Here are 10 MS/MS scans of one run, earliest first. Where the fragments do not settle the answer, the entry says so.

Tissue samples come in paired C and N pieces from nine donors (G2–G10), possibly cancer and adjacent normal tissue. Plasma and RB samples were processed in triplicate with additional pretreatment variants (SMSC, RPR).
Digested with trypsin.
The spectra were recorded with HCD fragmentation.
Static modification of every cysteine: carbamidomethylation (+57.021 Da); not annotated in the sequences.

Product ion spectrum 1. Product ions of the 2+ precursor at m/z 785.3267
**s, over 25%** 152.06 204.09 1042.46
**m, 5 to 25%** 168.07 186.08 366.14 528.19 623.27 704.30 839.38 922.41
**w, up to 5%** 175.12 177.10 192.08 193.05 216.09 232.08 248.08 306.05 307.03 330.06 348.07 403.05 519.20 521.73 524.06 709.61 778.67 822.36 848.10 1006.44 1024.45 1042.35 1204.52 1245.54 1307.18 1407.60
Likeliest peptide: no confident match

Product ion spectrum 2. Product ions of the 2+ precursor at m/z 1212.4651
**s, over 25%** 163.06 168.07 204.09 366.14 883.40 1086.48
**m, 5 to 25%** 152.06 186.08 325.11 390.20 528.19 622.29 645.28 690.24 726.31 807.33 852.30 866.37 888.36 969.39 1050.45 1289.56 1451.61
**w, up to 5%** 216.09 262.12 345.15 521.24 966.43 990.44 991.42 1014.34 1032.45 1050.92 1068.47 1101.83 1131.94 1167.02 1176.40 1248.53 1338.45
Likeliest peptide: NFTMNEK carrying about 1541 Da of N-glycan of unsettled composition
Certainty: probable, 90%
Peaks accounted for:
| m/z | ion |
|---|---|
| 204.09 | ox HexNAc |
| 1086.48 | Y1 |
| 883.40 | Y0 |
| 366.14 | ox HexHexNAc |
| 168.07 | ox HexNAc-2H2O |
| 186.08 | ox HexNAc-H2O |
| 1289.56 | Y2 |
| 528.19 | ox Hex2HexNAc |
| 888.36 | Y5^2+ |
| 726.31 | Y3^2+ |
| 645.28 | Y2^2+ |
| 807.33 | Y4^2+ |
| 622.29 | y5 |
| 1451.61 | Y3 |
| 390.20 | y3 |
| 521.24 | y4 |
| 345.15 | b3-H2O |
| 262.12 | b2 |

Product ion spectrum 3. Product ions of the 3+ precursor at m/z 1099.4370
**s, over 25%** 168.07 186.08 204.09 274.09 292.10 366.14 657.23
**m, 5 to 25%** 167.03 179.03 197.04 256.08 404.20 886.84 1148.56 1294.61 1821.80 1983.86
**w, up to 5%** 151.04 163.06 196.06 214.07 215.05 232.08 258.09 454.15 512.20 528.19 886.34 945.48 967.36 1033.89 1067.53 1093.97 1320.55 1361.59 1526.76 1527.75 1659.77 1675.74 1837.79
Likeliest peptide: unidentified

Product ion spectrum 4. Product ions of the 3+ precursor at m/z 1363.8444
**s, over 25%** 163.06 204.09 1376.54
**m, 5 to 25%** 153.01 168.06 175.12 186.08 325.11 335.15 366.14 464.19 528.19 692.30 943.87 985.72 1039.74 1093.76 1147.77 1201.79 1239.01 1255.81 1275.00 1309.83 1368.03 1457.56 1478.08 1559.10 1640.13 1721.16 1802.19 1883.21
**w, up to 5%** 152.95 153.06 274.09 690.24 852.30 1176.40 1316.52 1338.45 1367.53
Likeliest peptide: CDSGFALDSEERN(HexNAc2Hex7)CTDIDECR
Certainty: probable, 90%
Formula: C156H249N33O88S3
Precursor error: -1.8 ppm
Bonds covered: 4 of 20
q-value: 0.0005
Stretches of unproven order: C1-D16, I17-D18
Peaks accounted for:
| m/z | ion |
|---|---|
| 1376.54 | Y1^2+ |
| 204.09 | ox HexNAc |
| 168.06 | ox HexNAc-2H2O |
| 366.14 | ox HexHexNAc |
| 464.19 | y3 |
| 186.08 | ox HexNAc-H2O |
| 1478.08 | Y2^2+ |
| 692.30 | y5 |
| 1147.77 | Y5^3+ |
| 1721.16 | Y5^2+ |
| 1093.76 | Y4^3+ |
| 1559.10 | Y3^2+ |
| 335.15 | y2 |
| 1640.13 | Y4^2+ |
| 1039.74 | Y3^3+ |
| 985.72 | Y2^3+ |
| 1275.00 | Y0^2+ |
| 528.19 | ox Hex2HexNAc |
| 175.12 | y1 |

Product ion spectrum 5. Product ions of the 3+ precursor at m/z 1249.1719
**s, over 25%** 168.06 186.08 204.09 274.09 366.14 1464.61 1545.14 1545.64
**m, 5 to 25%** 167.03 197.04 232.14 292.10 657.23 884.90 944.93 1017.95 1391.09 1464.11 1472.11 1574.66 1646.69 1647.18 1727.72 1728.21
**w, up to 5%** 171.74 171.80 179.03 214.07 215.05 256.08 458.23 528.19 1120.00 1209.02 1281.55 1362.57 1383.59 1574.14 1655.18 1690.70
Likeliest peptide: no reliable match

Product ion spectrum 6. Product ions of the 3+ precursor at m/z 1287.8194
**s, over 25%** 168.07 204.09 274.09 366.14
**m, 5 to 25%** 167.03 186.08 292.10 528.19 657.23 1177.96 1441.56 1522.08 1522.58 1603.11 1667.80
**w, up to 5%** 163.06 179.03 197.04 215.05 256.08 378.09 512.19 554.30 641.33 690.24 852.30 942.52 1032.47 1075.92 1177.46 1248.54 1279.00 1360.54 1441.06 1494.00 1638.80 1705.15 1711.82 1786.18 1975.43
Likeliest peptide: CCGFTNYTDFEDSPYFK plus an N-glycan near 1711 Da; its composition is open
Certainty: probable, 90%
Peaks accounted for:
| m/z | ion |
|---|---|
| 204.09 | ox HexNAc |
| 366.14 | ox HexHexNAc |
| 168.07 | ox HexNAc-2H2O |
| 274.09 | ox NeuAc-H2O |
| 186.08 | ox HexNAc-H2O |
| 1522.58 | Y5^2+ M+1 |
| 657.23 | ox HexHexNAcNeuAc |
| 292.10 | ox NeuAc |
| 1441.56 | Y4^2+ M+1 |
| 528.19 | ox Hex2HexNAc |
| 1177.96 | Y1^2+ M+1 |
| 1522.08 | Y5^2+ |
| 1441.06 | Y4^2+ |
| 1177.46 | Y1^2+ |
| 554.30 | y4 |
| 641.33 | y5 |
| 1248.54 | y10 |
| 1075.92 | Y0^2+ |
| 1032.47 | y8 |
| 1279.00 | Y2^2+ |
| 378.09 | b3 |

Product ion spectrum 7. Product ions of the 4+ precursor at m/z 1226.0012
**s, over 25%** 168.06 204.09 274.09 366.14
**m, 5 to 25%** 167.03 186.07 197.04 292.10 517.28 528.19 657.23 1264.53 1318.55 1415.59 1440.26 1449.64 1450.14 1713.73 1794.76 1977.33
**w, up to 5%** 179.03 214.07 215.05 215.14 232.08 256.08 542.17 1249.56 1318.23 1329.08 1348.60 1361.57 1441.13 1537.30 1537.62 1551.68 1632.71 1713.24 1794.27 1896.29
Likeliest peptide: no peptide assigned

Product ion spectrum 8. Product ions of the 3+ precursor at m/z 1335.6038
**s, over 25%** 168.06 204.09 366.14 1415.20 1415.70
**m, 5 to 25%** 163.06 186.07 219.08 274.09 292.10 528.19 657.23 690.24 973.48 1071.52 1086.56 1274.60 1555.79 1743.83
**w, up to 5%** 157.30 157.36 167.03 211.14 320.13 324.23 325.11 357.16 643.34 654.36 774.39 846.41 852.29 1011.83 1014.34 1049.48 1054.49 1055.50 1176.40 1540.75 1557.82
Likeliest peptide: no reliable match

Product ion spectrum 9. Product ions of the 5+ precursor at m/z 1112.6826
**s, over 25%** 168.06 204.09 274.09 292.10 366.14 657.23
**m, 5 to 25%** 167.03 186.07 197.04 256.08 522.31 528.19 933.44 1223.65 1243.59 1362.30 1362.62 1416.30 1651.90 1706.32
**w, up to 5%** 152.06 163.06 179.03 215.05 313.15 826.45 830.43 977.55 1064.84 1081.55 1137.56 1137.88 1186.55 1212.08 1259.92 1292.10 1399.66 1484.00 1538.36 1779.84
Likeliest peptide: no reliable match

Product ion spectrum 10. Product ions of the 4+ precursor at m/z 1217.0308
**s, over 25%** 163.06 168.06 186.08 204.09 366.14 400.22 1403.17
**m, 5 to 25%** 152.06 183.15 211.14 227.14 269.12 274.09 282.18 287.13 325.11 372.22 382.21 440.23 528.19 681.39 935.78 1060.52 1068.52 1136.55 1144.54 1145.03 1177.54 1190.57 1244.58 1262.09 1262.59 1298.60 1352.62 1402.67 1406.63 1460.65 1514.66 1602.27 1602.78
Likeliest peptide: unidentified